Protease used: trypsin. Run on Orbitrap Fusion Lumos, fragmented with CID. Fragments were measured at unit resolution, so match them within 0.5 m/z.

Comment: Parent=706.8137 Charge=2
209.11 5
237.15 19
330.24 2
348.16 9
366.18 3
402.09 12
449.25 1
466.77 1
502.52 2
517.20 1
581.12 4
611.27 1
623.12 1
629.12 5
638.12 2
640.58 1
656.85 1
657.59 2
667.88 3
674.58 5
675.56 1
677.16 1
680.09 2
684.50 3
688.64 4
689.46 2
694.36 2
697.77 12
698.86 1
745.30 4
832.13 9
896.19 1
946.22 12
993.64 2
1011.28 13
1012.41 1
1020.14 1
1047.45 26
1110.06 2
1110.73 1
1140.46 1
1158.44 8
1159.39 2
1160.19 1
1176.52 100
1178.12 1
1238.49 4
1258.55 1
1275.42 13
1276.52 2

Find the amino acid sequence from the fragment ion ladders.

The precursor is at m/z 706.8137, its charge is 2+, and its neutral mass is 1411.613 Da.

The y-ion series, read from the C-terminus, with a start of 19.018 (water plus a proton):
y? 402.09: +383.07 = an unread stretch
y? 745.30: +343.21 = a gap (could be C(+125.05) + D, in either order)
y? 832.13: +86.83 = S
y? 946.22: +114.09 = N
y? 1047.45: +101.23 = T
y? 1176.52: +129.07 = E
y? 1275.42: +98.90 = V
Step from the last y ion to MH+: 137.20 = H

b-ion series, N-terminus onward, starting at 1.007 (a proton):
b2 237.15: +236.14 = a gap (could be H + V, in either order)
b3 366.18: +129.03 = E
b5 581.12: +214.94 = a gap (could be K/Q + S, or N + T, in either order)
b? 1011.28: +430.16 = an unread stretch
b? 1238.49: +227.21 = a gap (could be A + R, or K/Q + V, or L/I + N, in either order)
Beyond the last b ion, up to the whole peptide (MH+, less water): 156.12 = R

Result: HVETNS[343.21][227.21]R, incomplete where a mass is shown.

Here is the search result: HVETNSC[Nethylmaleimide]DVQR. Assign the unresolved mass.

The gap of 343.21 is C[Nethylmaleimide]D, calculated 343.084.
The gap of 227.21 is VQ, calculated 227.127.
The whole peptide comes to 1411.615 Da, against 1411.613 measured.

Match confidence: very high
Marked peaks:
ion	m/z
a2	209.11
b2	237.15
b3-H2O	348.16
b3	366.18
y3	402.09
b5	581.12
y10-H2O++	629.12
y10++	638.12
parent-H2O++	697.77
y5	745.30
y6	832.13
y7	946.22
b8	1011.28
b8 isotope	1012.41
y8	1047.45
y9-H2O	1158.44
y9	1176.52
b10	1238.49
y10	1275.42
y10 isotope	1276.52